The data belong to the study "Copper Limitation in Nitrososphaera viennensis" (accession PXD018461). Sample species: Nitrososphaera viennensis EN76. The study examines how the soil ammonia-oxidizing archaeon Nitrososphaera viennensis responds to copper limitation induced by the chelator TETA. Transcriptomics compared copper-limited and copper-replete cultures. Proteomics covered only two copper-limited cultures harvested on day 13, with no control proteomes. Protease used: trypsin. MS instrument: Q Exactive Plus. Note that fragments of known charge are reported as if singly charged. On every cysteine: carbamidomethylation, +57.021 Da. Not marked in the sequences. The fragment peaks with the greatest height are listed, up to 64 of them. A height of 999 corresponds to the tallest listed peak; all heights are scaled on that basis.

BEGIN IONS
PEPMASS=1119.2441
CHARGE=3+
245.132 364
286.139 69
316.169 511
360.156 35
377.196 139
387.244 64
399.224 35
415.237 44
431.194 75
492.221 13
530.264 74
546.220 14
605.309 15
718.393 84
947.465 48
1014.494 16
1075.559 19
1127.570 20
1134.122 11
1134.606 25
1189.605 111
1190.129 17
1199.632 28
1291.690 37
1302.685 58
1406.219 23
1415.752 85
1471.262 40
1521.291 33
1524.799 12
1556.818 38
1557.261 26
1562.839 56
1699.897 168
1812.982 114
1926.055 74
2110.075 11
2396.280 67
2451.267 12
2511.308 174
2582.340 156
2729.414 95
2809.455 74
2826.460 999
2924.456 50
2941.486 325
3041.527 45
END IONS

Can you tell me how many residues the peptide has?
Number of residues: 29.

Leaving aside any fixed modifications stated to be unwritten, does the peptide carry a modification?
No modifications to list.

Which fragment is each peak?
b2	245.132
AVD internal	286.139
b3	316.169
DPF internal	360.156
y3	377.196
a4	387.244
LAVD internal	399.224
b4	415.237
DPFA internal	431.194
y4	492.221
b5	530.264
y5	605.309
y6	718.393
y8	947.465
y9	1075.559
y19^2+	1134.122
y10	1189.605
y20-17^2+	1190.129
y11	1302.685
y25^2+	1471.262
y13	1562.839
y14	1699.897
y15	1812.982
y16	1926.055
y20	2396.280
y21	2511.308
y22	2582.340
y23	2729.414
y24-17	2809.455
y24	2826.460
y25-17	2924.456
y25	2941.486

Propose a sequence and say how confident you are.
  MLAVDPFADENNLILHFLINKNDILDMAR [confident]

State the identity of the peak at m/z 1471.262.
The ion observed at m/z 1471.262 is y25^2+. It represents the last 25 residues (DPFADENNLILHFLINKNDILDMAR), charge 2+.

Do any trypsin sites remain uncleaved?
missed=1; after K21.

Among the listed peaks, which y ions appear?
y3, y4, y5, y6, y8, y9, y10, y11, y13, y14, y15, y16, y19, y20, y21, y22, y23, y24 and y25.

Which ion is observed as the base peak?
m/z 2826.460 is assigned as y24, that is, the last 24 residues (PFADENNLILHFLINKNDILDMAR), charge 1+.